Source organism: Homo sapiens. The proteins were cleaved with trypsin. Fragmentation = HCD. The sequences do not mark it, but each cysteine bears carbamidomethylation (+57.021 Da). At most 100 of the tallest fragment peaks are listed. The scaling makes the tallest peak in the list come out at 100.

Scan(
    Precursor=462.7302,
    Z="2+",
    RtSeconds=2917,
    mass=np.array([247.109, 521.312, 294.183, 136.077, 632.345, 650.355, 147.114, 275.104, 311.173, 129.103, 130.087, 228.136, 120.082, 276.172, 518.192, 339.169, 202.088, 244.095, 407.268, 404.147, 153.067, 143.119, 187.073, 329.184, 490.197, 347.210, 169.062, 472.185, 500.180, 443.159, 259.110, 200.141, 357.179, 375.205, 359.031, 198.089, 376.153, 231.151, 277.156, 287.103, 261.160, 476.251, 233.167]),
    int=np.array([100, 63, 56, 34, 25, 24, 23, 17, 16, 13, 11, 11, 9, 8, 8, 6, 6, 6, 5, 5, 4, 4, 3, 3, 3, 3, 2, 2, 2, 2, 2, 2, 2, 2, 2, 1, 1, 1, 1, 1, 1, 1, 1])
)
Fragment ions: 147.114 y1 +K, 294.183 y2 +F, 407.268 y3 +I, 521.312 y5 +GG, 261.160 y5++, 650.355 y6 +E, 275.104 b2 +(pyro)-QY, 404.147 b3 +E, 518.192 b5 +GG, 129.103 y1-H2O, 130.087 y1-NH3, 276.172 y2-H2O, 277.156 y2-NH3, 632.345 y6-H2O, 443.159 b4-H2O, 500.180 b5-H2O, 247.109 a2, 376.153 a3, 490.197 a5, 169.062 internal-EG-H2O, 187.073 internal-EG, 228.136 internal-GGI, 244.095 internal-EGG, 357.179 internal-EGGI, 375.205 internal-GGIF, 120.082 immonium F, 136.077 immonium Y
Shortlist:
  (pyro)-QYEGGIFK (99%)
Mods: cyclisation to pyroglutamate on the N-terminus; Formula: C44H61N9O13; Monoisotopic mass: 923.4389 Da; Mass error: +7.5 ppm; Bond coverage: 5 of 7; Protein match: Uridine 5'-monophosphate synthase (UMPS, P11172); Position in protein: 325-332; Organism: Homo sapiens; Measured neutral mass: 923.446 Da; Order not shown by the fragments: Q1-Y2